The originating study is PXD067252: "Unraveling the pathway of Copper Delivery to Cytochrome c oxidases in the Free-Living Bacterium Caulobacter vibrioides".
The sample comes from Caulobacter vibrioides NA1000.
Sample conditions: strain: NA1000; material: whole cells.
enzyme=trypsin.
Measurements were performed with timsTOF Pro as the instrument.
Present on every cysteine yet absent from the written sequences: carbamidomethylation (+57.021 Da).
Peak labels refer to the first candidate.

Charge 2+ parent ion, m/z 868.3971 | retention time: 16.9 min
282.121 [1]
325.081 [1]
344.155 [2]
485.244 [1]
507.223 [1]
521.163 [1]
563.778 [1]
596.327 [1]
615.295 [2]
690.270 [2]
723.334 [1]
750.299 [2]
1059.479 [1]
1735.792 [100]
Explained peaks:
parent: 1735.792
b8: 750.299
y11^2: 615.295
b4: 344.155
b5: 507.223
y8-NH3^2: 485.244
y5-NH3: 596.327
Interpretation: TGANYGADNQMRPGQR, 0.60